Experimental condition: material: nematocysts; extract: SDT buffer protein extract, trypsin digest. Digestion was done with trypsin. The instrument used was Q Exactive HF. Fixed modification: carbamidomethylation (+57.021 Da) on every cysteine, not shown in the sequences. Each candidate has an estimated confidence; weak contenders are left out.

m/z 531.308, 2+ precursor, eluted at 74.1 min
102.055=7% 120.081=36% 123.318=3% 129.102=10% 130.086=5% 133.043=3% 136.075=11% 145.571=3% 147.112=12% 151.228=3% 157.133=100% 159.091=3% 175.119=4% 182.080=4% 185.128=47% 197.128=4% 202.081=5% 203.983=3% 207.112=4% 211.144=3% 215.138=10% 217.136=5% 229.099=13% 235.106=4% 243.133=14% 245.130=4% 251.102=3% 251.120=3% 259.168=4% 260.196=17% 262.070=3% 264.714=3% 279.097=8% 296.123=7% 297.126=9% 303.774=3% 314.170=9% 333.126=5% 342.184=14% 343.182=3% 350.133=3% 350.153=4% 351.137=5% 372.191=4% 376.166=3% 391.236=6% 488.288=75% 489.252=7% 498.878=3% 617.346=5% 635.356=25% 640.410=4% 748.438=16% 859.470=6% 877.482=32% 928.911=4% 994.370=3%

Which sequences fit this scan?
ALELFPMLK (firm)

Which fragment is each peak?
immonium E 102.055
immonium F 120.081
y1-H2O 129.102
y1-NH3 130.086
y1 147.112
a2 157.133
b2 185.128
internal LE-CO 215.138
internal PM 229.099
internal LE 243.133
internal FP 245.130
y2 260.196
b3 314.170
internal PML 342.184
internal FPM 376.166
y3 391.236
y4 488.288
internal LFPM 489.252
y5 635.356
y6 748.438
y7-H2O 859.470
y7 877.482

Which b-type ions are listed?
b2 and b3.

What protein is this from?
Glycerol-3-phosphate dehydrogenase (LOC116306484, A0A6P8IZ12, Actinia tenebrosa), residues 198 to 206.